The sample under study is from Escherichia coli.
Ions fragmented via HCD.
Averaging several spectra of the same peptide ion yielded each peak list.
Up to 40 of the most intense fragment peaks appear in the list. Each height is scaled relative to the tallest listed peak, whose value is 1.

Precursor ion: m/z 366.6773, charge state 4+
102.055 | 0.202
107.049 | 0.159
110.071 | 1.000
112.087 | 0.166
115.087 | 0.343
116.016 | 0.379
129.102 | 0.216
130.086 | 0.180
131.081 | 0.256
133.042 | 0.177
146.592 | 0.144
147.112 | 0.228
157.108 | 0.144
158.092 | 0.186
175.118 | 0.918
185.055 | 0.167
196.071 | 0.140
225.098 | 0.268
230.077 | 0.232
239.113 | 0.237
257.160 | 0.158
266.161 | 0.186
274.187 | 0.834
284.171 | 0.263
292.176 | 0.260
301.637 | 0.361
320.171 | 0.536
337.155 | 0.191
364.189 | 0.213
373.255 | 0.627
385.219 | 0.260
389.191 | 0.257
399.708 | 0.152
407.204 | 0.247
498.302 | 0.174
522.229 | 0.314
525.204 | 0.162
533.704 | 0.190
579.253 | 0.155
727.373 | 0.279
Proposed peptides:
- RYSDGSAN[+0.9840]NLTHK 55%
- RYSDGSANN[+0.9840]LTHK 45%
The site of the modification is ambiguous.
Peaks accounted for, taking the likeliest candidate:
110.071 immonium H
112.087 immonium R-NH3
129.102 y1-H2O
130.086 y1-NH3
147.112 y1
266.161 y2-H2O
284.171 y2
292.176 a2
320.171 b2
364.189 y6^2+
385.219 y3
389.191 b3-H2O
399.708 y7^2+
407.204 b3
498.302 y4
522.229 b4
579.253 b5
727.373 y6